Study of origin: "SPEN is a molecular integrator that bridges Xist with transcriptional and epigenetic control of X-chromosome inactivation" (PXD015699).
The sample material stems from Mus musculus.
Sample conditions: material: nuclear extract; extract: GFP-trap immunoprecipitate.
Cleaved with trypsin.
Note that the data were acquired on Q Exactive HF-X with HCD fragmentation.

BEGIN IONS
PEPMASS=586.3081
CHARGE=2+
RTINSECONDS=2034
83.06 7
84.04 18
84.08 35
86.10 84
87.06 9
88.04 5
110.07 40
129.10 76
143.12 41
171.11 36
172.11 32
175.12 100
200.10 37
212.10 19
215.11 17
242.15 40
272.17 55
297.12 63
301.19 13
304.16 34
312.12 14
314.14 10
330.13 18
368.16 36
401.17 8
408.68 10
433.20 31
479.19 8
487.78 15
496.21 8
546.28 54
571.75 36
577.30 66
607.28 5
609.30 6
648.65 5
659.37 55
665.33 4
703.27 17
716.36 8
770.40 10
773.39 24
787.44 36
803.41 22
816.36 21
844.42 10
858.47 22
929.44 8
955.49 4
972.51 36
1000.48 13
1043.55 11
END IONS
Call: QANAQLLEER
Match confidence: 0.99
Formula: C48H82N16O18; Explained intensity: 54%; Backbone bonds with an ion: 8 of 9; Protein: Mitotic spindle assembly checkpoint protein MAD1 (Mad1l1, Q9WTX8); Location: 375-384; Organism: Mus musculus; Measured neutral mass: 1170.602 Da; Residues the ladder does not order: none
Explained peaks: 175.12 y1, 86.10 immonium L/I, 577.30 parent-H2O++, 297.12 b3-NH3, 659.37 y5, 242.15 internal QL, 200.10 b2, 368.16 b4-NH3, 972.51 y8, 787.44 y6, 304.16 y2, 172.11 a2, 433.20 y3, 858.47 y7, 84.04 immonium E-H2O, 1043.55 y9, 770.40 y6-NH3, 314.14 b3, 87.06 immonium N, 496.21 b5-NH3, 609.30 b6-NH3, 955.49 y8-NH3